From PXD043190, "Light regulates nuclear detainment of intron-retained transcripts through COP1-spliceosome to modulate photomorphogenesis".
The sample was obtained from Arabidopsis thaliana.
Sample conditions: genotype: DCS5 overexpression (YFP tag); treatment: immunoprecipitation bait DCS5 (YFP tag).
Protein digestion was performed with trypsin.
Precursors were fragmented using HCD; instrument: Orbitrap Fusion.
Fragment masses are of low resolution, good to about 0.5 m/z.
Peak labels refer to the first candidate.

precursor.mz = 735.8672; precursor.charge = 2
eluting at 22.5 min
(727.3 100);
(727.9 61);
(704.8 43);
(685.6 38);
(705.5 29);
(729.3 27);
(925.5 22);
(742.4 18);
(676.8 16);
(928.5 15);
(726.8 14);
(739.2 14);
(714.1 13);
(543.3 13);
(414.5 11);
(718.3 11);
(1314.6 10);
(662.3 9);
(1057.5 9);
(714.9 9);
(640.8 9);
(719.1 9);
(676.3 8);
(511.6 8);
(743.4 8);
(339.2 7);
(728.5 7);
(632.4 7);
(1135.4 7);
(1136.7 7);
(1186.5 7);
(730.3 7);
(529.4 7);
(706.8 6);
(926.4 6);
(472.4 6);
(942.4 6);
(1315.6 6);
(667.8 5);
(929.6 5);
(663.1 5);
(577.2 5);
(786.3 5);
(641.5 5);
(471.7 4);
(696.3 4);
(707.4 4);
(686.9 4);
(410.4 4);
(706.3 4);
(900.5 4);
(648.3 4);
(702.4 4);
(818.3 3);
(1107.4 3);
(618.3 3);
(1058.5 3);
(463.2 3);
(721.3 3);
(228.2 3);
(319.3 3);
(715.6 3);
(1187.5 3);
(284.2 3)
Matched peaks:
319.3  y3 +QAT
685.6  y6 +RPL
742.4  y7 +G
928.5  y9 +GE
1057.5  y10 +E
1186.5  y11 +E
1314.6  y12 +Q
414.5  b3 +RQE
543.3  b4 +E
729.3  b6 +GE
786.3  b7 +G
942.4  b8 +R
640.8  b11²⁺ +PLQ
676.3  b12²⁺ +A
925.5  b8-NH3
727.3  p-H2O²⁺
730.3  b6 isotope
743.4  y7 isotope
926.4  b8-NH3 isotope
929.6  y9 isotope
1058.5  y10 isotope
1187.5  y11 isotope
1315.6  y12 isotope
Best candidate: RQEEGEGRPLQAT - high, 99%
PTMs: none
Formula: C59H99N21O23
Explained intensity: 48%
Measured neutral mass: 1469.720 Da
Stretches of unproven order: G5-E6, P9-L10